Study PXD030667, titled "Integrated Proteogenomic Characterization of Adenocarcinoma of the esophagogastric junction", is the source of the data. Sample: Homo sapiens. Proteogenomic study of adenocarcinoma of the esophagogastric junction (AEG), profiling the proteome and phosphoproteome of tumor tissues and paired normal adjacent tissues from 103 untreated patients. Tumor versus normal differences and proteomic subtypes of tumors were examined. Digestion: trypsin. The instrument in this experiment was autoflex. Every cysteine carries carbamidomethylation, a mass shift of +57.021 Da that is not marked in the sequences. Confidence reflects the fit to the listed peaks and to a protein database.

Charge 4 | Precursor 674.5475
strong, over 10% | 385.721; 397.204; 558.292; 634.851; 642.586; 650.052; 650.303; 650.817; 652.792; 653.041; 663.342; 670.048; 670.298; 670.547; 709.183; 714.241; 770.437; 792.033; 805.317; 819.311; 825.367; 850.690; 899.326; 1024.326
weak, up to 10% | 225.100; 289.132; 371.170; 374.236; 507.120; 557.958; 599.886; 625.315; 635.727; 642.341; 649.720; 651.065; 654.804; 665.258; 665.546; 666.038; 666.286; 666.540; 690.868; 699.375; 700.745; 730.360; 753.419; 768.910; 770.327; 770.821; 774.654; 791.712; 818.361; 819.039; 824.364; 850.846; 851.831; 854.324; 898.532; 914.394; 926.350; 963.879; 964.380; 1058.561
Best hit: SHS[Phospho]DSDLSDHHEPICKPGLELNK - uncertain, 55%; S[Phospho]HSDSDLSDHHEPICKPGLELNK - outside chance, 30%; SHSDS[Phospho]DLSDHHEPICKPGLELNK - outside chance, 15%
Protein: Protein phosphatase Slingshot homolog 2 (SSH2, Q76I76)
Position in protein: 459-481
Neutral mass: 2694.161 Da
Fragment assignments (top candidate):
y7: 770.437
p-H3PO4^4 iso1: 650.303
p-H3PO4^4: 650.052
p-NH3^4 iso1: 670.547
b14^2: 819.311
y7^2: 385.721
y14^3 iso1: 558.292
b6: 709.183
b15^2: 899.326
y11^2: 634.851
p-H2O^4: 670.048
p-NH3^4: 670.298
int PGLE: 397.204
b12^2: 714.241
y22^4 iso1: 653.041
b9: 1024.326
b16^3: 642.586
y22^4: 652.792
y14^3: 557.958
int CK: 289.132
b20^3: 774.654
y3: 374.236
b12-H3PO4^2: 665.258
y21^3: 824.364
b15^3: 599.886
b14-H3PO4^2: 770.327
b4: 507.120
y16^3: 625.315
y8: 898.532
y19^3: 730.360
y12-NH3^2: 690.868
y7-NH3: 753.419
b9-H3PO4: 926.350
b11^2: 649.720
y12^2: 699.375
y9: 1058.561
b16-H3PO4^2: 914.394
int PIC: 371.170
b2: 225.100